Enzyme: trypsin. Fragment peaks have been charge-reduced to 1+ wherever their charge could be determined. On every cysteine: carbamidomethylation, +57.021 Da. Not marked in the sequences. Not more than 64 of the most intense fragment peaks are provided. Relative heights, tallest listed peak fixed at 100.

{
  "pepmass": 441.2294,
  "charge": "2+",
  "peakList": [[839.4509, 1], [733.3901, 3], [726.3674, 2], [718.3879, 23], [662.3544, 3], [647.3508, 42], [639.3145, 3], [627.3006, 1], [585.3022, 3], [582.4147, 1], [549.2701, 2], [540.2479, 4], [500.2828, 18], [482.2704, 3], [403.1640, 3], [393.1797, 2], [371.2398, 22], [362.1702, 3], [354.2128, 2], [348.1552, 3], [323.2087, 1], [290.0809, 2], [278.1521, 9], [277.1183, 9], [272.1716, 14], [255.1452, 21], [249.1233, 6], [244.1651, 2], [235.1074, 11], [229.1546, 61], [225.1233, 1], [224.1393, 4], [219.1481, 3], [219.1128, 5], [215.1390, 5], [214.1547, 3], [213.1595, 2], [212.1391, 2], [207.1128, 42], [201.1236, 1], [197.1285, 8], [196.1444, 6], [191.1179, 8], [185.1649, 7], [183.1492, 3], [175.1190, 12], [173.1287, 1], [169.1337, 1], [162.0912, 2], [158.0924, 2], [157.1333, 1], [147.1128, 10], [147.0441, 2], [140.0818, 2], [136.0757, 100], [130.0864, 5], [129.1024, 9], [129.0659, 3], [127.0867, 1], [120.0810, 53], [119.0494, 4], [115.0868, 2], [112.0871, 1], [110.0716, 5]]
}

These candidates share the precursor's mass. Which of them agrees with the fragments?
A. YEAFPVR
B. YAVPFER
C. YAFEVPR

C

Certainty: 0.99
Matched peaks: Imm-Y 136.0757; Imm-F 120.0810; y5 647.3508; a2 207.1128; y6 718.3879; y3 371.2398; y2-17 255.1452; y4 500.2828; y2 272.1716; y1 175.1190; b2 235.1074; int(FE) 277.1183; int(VP) 197.1285; int(AF-28) 191.1179; int(FE-28) 249.1233; int(AF) 219.1128; y4-18 482.2704; int(AFE) 348.1552; y1-17 158.0924; y3-17 354.2128; Imm-R-17 112.0871; int(VP-28) 169.1337